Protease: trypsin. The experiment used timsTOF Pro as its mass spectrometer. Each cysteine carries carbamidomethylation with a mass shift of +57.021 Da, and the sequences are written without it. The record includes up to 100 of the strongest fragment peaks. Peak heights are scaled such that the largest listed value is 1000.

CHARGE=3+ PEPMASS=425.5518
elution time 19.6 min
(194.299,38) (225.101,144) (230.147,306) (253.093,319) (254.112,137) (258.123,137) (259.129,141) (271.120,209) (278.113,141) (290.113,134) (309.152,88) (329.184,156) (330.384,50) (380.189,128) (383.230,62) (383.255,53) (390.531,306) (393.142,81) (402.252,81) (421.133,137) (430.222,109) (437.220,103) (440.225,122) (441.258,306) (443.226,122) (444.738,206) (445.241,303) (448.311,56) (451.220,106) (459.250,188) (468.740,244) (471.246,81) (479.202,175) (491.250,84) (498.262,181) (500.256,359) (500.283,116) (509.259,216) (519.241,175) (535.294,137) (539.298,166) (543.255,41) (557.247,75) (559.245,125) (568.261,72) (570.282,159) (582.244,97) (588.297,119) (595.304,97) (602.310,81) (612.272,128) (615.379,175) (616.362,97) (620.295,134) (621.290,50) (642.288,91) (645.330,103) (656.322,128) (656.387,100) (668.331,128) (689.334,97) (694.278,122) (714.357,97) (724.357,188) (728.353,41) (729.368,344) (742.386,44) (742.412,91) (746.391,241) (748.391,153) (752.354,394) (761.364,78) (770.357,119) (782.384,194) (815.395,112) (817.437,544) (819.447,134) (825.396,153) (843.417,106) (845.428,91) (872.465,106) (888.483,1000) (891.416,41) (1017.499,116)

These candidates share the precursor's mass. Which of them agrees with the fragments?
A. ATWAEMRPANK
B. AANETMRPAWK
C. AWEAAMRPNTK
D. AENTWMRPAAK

Best fit: C

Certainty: fairly confident
Assignments: 459.25 -> y4; 746.39 -> y6 +MR; 817.44 -> y7 +A; 888.48 -> y8 +A; 444.74 -> y8²⁺; 1017.50 -> y9 +E; 509.26 -> y9²⁺; 602.31 -> y10²⁺ +W; 258.12 -> b2 +AW; 230.15 -> y2-H2O; 729.37 -> y6-NH3; 500.26 -> y9-H2O²⁺; 430.22 -> int AAMR